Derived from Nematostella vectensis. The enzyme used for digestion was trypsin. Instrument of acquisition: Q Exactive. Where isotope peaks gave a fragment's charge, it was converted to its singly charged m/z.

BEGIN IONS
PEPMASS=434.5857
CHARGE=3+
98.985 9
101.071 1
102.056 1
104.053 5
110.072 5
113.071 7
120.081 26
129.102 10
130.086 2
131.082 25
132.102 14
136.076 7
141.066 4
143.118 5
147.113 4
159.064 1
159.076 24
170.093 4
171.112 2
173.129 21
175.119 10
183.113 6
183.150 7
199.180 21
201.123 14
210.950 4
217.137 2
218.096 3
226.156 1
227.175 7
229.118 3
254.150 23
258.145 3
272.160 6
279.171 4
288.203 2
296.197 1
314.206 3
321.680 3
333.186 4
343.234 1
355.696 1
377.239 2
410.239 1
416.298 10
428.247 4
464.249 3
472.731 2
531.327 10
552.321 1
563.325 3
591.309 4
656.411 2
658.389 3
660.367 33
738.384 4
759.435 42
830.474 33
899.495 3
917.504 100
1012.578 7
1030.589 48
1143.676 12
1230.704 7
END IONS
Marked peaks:
m/z 917.50: y(8)
m/z 1030.59: y(9)
m/z 759.44: y(6)
m/z 830.47: y(7)
m/z 660.37: y(5)
m/z 131.08: a(2)
m/z 159.08: b(2)
m/z 254.15: b(3)-H2O
m/z 173.13: internal SL-CO
m/z 199.18: internal LL-CO
m/z 201.12: internal SL
m/z 1143.68: y(10)
m/z 175.12: y(1)
m/z 531.33: y(4)
m/z 416.30: y(3)
m/z 1230.70: y(11)
m/z 1012.58: y(9)-H2O
m/z 227.18: internal LL
m/z 272.16: b(3)
m/z 183.11: internal SL-H2O
m/z 143.12: internal AV-CO
m/z 141.07: b(2)-H2O
m/z 899.50: y(8)-H2O
m/z 314.21: internal SLL
m/z 258.15: internal SAV
m/z 321.68: y(5)-H2O^2+
m/z 229.12: internal VE
m/z 288.20: y(2)
m/z 171.11: internal AV
m/z 102.06: imm. E
m/z 296.20: internal SLL-H2O
Possible sequences: {"ASLLSAVEDKLR": "secure"}
Theoretical neutral mass: 1300.7351 Da
Precursor error: +0.2 ppm
Backbone bonds with an ion: 11 of 11
Protein's organism: Nematostella vectensis